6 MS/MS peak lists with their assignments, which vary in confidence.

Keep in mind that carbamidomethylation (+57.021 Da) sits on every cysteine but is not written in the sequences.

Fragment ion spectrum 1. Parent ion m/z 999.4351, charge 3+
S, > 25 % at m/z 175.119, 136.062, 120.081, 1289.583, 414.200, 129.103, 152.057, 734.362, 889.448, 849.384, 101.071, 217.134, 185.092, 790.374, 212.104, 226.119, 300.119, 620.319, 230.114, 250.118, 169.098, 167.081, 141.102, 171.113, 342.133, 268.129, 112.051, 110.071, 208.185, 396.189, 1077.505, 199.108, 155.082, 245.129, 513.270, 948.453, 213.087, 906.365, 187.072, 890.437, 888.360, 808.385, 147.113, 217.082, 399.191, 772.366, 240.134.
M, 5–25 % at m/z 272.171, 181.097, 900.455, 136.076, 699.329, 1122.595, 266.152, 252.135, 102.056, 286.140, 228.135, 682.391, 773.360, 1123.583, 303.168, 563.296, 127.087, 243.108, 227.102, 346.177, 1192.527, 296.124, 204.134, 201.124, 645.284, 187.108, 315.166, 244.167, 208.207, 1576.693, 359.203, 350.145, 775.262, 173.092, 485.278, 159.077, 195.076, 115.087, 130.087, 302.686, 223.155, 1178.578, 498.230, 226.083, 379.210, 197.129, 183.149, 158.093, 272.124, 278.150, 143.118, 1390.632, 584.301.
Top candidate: NPSS[Phospho]PETIPSTQVADTPDEVDNGPSGFR via the M+2 peak - 0.45; alternatively NPSS[Phospho]PETIPSTQ[Deamidated]VADTPDEVDNGPSGFR via the M+1 peak - 0.30; alternatively NPS[Phospho]SPETIPSTQVADTPDEVDNGPSGFR via the M+2 peak - 0.20
Protein: FAD-dependent oxidoreductase-like enzyme (NCU05559, Q7S704); Position in protein: 44-71; Measured neutral mass: 2995.283 Da (M+2 peak)
Identified fragments (top candidate): 175.119 [y1 +R]; 379.210 [y3 +GF]; 563.296 [y5 +PS]; 620.319 [y6 +G]; 734.362 [y7 +N]; 849.384 [y8 +D]; 948.453 [y9 +V]; 1077.505 [y10 +E]; 1192.527 [y11 +D]; 1289.583 [y12 +P]; 1390.632 [y13 +T]; 1576.693 [y15 +AD]; 212.104 [b2 +NP]; 906.365 [b8]; 158.093 [y1-NH3]; 195.076 [b2-NH3]; 775.262 [b7-H2O]; 808.385 [b8-H3PO4]; 888.360 [b8-H2O]; 268.129 [int(PST-H2O)]; 286.140 [int(PST)]; 342.133 [int(PDE)]; 414.200 [int(PSTQ)]; 513.270 [int(PSTQV)]; 101.071 [imm(Q)]; 102.056 [imm(E)]; 120.081 [imm(F)]

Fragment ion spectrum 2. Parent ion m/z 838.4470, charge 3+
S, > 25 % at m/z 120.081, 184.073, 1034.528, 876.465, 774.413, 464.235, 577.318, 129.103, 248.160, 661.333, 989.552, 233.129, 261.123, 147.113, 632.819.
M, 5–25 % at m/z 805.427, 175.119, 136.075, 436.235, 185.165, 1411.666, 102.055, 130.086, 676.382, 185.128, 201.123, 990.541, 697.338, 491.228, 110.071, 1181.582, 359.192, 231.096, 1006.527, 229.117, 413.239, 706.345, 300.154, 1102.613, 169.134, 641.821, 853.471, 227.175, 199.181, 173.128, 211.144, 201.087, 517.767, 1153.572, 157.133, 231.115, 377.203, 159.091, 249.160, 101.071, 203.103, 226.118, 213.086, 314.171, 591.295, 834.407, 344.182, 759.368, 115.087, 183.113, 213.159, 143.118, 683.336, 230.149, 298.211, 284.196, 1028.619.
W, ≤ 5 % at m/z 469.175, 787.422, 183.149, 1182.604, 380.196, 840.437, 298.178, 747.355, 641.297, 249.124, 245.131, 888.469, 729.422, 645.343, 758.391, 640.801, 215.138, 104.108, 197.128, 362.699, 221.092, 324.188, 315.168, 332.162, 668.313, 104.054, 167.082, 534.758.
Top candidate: FLREDLPYFTELLAEVISETK - 0.99
Mods: none; Calculated monoisotopic mass: 2512.3101 Da; Share of listed intensity explained: 75%; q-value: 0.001; Protein: Cytochrome b-c1 complex subunit 2, mitochondrial (ucr-1, O60044); Position in protein: 123-143; Measured neutral mass: 2512.319 Da
Identified fragments: 147.113 [y1 +K]; 248.160 [y2 +T]; 377.203 [y3 +E]; 464.235 [y4 +S]; 577.318 [y5 +I]; 676.382 [y6 +V]; 805.427 [y7 +E]; 876.465 [y8 +A]; 989.552 [y9 +L]; 661.333 [b5]; 774.413 [b6 +L]; 436.235 [b7++ +P]; 1034.528 [b8 +Y]; 517.767 [b8++]; 1181.582 [b9 +F]; 591.295 [b9++]; 641.821 [b10++ +T]; 1411.666 [b11 +E]; 706.345 [b11++]; 129.103 [y1-H2O]; 130.086 [y1-NH3]; 230.149 [y2-H2O]; 359.192 [y3-H2O]; 787.422 [y7-H2O]; 632.819 [b10-H2O++]; 697.338 [b11-H2O++]; 1006.527 [a8]; 157.133 [int(LA-CO)]; 173.128 [int(IS-CO)]; 183.113 [int(IS-H2O)]; 183.149 [int(LP-CO)]; 185.128 [int(LA)]; 185.165 [int(VI-CO)]; 199.181 [int(LL-CO)]; 201.087 [int(AE)]; 201.123 [int(IS)]; 203.103 [int(TE-CO)]; 211.144 [int(LP)]; 213.086 [int(TE-H2O)]; 213.159 [int(VI)]; 227.175 [int(LL)]; 229.117 [int(DL)]; 231.096 [int(TE)]; 233.129 [int(PY-CO)]; 249.124 [int(FT)]; 261.123 [int(PY)]; 298.211 [int(LLA)]; 300.154 [int(AEV)]; 314.171 [int(LAE)]; 344.182 [int(TEL)]; 413.239 [int(LAEV)]; 102.055 [imm(E)]; 120.081 [imm(F)]; 136.075 [imm(Y)]

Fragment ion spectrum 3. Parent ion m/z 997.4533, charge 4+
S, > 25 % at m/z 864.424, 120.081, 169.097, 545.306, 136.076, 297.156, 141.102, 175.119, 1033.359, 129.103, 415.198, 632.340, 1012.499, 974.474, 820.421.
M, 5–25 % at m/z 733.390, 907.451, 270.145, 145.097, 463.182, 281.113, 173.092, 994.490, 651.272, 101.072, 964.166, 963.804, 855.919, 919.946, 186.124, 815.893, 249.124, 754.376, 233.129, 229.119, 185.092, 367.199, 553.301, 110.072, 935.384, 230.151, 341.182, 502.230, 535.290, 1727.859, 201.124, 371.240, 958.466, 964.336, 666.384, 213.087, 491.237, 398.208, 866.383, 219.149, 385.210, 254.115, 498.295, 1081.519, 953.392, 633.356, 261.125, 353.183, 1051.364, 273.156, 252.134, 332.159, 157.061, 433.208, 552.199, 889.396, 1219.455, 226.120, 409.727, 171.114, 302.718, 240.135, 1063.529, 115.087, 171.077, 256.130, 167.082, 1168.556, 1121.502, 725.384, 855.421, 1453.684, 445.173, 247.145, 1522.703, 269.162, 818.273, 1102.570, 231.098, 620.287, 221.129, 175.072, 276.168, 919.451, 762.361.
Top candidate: no peptide assigned
Measured neutral mass: 3985.784 Da

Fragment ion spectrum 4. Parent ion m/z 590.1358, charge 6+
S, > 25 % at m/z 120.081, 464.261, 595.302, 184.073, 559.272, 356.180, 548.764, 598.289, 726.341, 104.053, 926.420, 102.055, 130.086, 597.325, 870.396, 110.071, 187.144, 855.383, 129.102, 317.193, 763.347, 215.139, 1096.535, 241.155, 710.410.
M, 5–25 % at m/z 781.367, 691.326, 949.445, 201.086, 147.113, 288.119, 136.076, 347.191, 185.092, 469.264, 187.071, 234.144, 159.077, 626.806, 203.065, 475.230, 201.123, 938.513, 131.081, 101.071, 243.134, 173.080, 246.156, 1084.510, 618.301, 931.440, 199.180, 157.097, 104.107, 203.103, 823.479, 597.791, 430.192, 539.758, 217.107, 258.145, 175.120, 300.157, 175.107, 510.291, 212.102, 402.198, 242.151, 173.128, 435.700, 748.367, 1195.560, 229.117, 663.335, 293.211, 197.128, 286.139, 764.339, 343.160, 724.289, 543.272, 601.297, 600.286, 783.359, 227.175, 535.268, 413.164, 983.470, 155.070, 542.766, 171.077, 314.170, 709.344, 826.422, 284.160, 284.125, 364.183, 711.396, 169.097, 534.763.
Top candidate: ELHHTYPAFVGELITTSAELLQTLSSHPDAEK via the M+1 peak - 0.98
Mods: none; Calculated monoisotopic mass: 3533.7678 Da; Share of listed intensity explained: 57%; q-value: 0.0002; Protein: Fatty acid synthase subunit beta (cel-2, V5IMJ4); Position in protein: 188-219; Measured neutral mass: 3534.771 Da (M+1 peak)
Identified fragments: 147.113 [y1 +K]; 347.191 [y3 +AE]; 559.272 [y5 +PD]; 783.359 [y7 +SH]; 870.396 [y8 +S]; 435.700 [y8++]; 983.470 [y9 +L]; 1084.510 [y10 +T]; 542.766 [y10++]; 663.335 [y12++ +LQ]; 243.134 [b2 +EL]; 618.301 [b5 +HHT]; 781.367 [b6 +Y]; 949.445 [b8 +PA]; 475.230 [b8++]; 1096.535 [b9 +F]; 548.764 [b9++]; 598.289 [b10++ +V]; 626.806 [b11++ +G]; 691.326 [b12++ +E]; 129.102 [y1-H2O]; 130.086 [y1-NH3]; 258.145 [y2-H2O]; 1195.560 [y11-NH3]; 597.791 [y11-H2O++]; 600.286 [b5-H2O]; 763.347 [b6-H2O]; 931.440 [b8-H2O]; 539.758 [b9-H2O++]; 102.055 [a1]; 215.139 [a2]; 131.081 [int(SA-CO)]; 157.097 [int(VG)]; 159.077 [int(SA)]; 169.097 [int(PA)]; 173.128 [int(LS-CO)]; 175.107 [int(TT-CO)]; 185.092 [int(TT-H2O)]; 187.071 [int(GE)]; 199.180 [int(LI-CO)]; 201.086 [int(AE)]; 201.123 [int(LS)]; 203.103 [int(TT)]; 227.175 [int(LI)]; 242.151 [int(LQ)]; 284.125 [int(PDA)]; 286.139 [int(VGE)]; 288.119 [int(SAE)]; 300.157 [int(GEL)]; 314.170 [int(AEL)]; 413.164 [int(PDAE)]; 601.297 [int(PAFVGE)]; 101.071 [imm(Q)]; 110.071 [imm(H)]; 120.081 [imm(F)]; 136.076 [imm(Y)]; 543.272 [y10++ isotope]

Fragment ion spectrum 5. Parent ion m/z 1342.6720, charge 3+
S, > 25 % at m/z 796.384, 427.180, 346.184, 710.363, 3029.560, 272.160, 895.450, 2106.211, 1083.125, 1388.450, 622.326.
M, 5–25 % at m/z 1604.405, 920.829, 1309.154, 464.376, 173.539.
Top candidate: TAVVNLTTLGSSTEQPEAEMAVDFDPLAQLVSSLYNGR via the M+2 peak - 0.50; alternatively something unlisted - 0.50
Measured neutral mass: 4024.994 Da (M+2 peak)
Identified fragments: 346.184 [y3 +NGR]; 622.326 [y5 +LY]; 796.384 [y7 +SS]; 895.450 [y8 +V]; 272.160 [b3 +TAV]; 427.180 [int(PEAE)]

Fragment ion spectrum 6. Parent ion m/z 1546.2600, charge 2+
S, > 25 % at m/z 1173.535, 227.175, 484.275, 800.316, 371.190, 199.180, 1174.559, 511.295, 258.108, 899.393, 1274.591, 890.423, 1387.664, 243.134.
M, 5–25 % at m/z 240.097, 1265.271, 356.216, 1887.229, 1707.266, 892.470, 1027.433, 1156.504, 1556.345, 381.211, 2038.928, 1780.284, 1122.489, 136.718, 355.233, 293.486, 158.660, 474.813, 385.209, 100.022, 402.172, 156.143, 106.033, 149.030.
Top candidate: ILEQLGVDYIDESEVLTPADDTYHVQK via the M+1 peak - 0.90
Mods: none; Calculated monoisotopic mass: 3089.5081 Da; Share of listed intensity explained: 56%; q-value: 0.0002; Protein: Probable pyridoxal 5'-phosphate synthase subunit pdx-1 (pdx-1, Q9C1K6); Position in protein: 98-124; Measured neutral mass: 3090.505 Da (M+1 peak)
Identified fragments: 511.295 [y4]; 890.423 [y7 +DTY]; 1173.535 [y10 +PAD]; 1274.591 [y11 +T]; 1387.664 [y12 +L]; 227.175 [b2 +IL]; 356.216 [b3 +E]; 484.275 [b4 +Q]; 1156.504 [y10-NH3]; 199.180 [a2]; 240.097 [int(EQ-H2O)]; 243.134 [int(LE)]; 258.108 [int(EQ)]; 371.190 [int(LEQ)]; 402.172 [int(TYH)]

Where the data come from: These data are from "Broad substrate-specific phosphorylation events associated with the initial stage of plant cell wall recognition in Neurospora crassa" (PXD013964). The sample derives from Neurospora crassa. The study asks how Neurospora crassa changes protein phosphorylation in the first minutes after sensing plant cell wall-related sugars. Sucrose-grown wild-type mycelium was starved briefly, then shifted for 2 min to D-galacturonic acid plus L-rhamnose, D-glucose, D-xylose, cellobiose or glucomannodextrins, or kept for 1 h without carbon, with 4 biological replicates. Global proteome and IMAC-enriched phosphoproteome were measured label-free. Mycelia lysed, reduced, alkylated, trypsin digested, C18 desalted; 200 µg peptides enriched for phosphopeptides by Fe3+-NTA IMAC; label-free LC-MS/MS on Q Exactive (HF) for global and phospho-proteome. Cleavage enzyme: trypsin.